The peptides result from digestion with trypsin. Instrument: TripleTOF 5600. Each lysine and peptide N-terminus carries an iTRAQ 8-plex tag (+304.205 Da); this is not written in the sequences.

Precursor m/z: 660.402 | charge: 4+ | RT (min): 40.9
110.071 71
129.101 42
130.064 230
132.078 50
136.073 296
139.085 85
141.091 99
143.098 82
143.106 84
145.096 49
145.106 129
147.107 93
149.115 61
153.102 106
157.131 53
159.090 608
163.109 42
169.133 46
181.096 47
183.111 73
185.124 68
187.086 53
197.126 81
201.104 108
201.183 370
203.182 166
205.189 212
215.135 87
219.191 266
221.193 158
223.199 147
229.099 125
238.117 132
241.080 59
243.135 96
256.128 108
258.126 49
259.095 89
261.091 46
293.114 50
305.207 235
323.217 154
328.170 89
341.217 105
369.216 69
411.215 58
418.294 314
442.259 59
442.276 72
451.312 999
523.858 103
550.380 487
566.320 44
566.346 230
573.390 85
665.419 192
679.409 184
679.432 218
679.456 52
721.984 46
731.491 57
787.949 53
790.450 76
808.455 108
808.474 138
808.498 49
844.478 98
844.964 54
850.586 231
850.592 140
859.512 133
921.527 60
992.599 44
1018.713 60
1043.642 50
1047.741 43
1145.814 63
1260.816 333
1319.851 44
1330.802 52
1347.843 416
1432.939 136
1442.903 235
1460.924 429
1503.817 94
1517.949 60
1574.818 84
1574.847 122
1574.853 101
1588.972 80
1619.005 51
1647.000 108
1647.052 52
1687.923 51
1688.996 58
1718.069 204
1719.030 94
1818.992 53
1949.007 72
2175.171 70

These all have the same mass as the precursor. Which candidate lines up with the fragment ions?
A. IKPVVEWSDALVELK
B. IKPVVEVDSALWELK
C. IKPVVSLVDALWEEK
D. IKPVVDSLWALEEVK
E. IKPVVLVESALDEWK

Choice D, IKPVVDSLWALEEVK. b and y ion matches: 6 for A, 7 for B, 5 for C, 15 for D and 5 for E.

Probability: 0.99
Marked peaks:
159.090 imm W
169.133 int(PV-CO)
197.126 int(PV)
243.135 int(LE)
418.294 b1
451.312 y1
523.858 b4++
550.380 y2
573.390 b5++
665.419 b7-H2O++
679.432 y3
787.949 y11-H2O++
790.450 y4-H2O
808.474 y4
850.592 b2
859.512 b10++
992.599 y6
1260.816 b6
1319.851 a7
1330.802 b7-NH3
1347.843 b7
1442.903 b8-H2O
1460.924 b8
1574.853 y11-H2O
1619.005 a9
1647.000 b9
1718.069 b10